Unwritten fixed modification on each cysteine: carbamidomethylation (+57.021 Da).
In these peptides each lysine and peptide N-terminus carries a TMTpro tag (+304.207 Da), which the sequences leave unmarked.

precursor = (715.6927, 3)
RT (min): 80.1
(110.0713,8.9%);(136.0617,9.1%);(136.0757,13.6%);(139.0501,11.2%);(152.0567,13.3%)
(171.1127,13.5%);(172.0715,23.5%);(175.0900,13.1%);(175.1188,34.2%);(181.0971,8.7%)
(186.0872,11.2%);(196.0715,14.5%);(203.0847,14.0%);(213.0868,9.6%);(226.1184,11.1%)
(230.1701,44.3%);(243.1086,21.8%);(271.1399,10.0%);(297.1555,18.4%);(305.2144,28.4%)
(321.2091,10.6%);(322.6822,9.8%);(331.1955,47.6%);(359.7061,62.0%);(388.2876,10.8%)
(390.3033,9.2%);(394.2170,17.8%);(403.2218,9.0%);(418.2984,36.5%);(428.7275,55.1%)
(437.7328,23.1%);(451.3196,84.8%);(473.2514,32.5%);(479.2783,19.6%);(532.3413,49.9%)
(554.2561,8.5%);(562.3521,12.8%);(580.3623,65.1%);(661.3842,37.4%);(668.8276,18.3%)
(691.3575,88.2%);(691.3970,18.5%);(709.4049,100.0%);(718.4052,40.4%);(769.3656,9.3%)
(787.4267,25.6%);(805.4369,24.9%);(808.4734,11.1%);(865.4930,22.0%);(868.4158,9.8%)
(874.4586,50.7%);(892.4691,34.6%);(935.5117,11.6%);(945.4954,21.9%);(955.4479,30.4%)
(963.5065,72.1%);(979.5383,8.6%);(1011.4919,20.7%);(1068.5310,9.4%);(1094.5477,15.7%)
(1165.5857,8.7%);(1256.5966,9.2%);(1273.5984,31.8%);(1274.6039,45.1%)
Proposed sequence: SSPDPTSTLSNTVSYER
Confidence in the match: 90%
PTMs: only the fixed ones; Chemical formula: C84[13C]7H146N22[15N]2O35; Calculated mass: 2144.0558 Da; Precursor mass error: +0.2 ppm; Explained intensity: 14%; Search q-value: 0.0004; From protein: Versican core protein (VCAN, P13611); Protein's organism: Homo sapiens; Measured neutral mass: 2144.056 Da; Stretches of unproven order: S1-S2, P3-D4, P5-T8, N11-V13, S14-E16
Ion assignments: 691.3575 (b4), 175.1188 (y1), 955.4479 (y8), 305.2144 (whole tag), 479.2783 (b2), 136.0757 (imm Y), 868.4158 (y7), 1068.5310 (y9), 554.2561 (y4)

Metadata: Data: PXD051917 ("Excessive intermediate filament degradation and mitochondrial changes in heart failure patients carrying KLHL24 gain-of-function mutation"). The sample was prepared from Homo sapiens. Protein cleavage by trypsin. The spectra come from Orbitrap Exploris 480, and fragmentation was by HCD.